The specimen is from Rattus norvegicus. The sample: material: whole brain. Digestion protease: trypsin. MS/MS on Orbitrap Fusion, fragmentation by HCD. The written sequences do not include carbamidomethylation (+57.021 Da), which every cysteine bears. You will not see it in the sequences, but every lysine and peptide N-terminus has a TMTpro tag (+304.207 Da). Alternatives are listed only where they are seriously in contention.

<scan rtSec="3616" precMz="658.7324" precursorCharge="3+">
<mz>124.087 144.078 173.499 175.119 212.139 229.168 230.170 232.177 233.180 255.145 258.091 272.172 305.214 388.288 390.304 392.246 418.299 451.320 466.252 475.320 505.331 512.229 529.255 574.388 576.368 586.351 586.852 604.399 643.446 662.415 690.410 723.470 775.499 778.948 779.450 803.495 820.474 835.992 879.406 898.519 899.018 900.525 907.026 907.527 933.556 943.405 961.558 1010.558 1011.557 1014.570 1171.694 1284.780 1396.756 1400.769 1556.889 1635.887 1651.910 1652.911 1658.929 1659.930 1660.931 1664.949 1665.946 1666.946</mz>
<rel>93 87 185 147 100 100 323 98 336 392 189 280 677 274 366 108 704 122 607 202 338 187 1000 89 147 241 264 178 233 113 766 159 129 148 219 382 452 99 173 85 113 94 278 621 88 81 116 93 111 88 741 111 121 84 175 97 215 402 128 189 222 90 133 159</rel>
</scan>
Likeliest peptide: IGTNLPLKPCPR - secure, 99%
Modifications: only the fixed ones
Theoretical neutral mass: 1973.1741 Da
Observed mass: 1973.175 Da
Order not fixed by the main ion series: P6-L7, P9-C10
Annotated peaks: 175.119 [y1]; 255.145 [y2-NH3]; 258.091 [int. PC]; 272.172 [y2]; 305.214 [whole tag]; 390.304 [a1]; 418.299 [b1]; 475.320 [b2]; 512.229 [y4-NH3]; 529.255 [y4]; 576.368 [b3]; 586.351 [y7++]; 586.852 [y7++ 13C]; 643.446 [int. PLK]; 662.415 [a4]; 690.410 [b4]; 723.470 [b8++]; 775.499 [a5]; 778.948 [y11++]; 779.450 [y11++ 13C]; 803.495 [b5]; 900.525 [int. PLKPC]; 961.558 [y5]; 1171.694 [y7]; 1284.780 [y8]; 1556.889 [y11]
Another precursor seems to contribute: SIVTDLVSQM(+15.99)DPHGR, charge 3, m/z 659.02; its peaks: 466.252 [y4]; 505.331 [b2]; 604.399 [b3]; 820.474 [b5]; 933.556 [b6]; 943.405 [y8]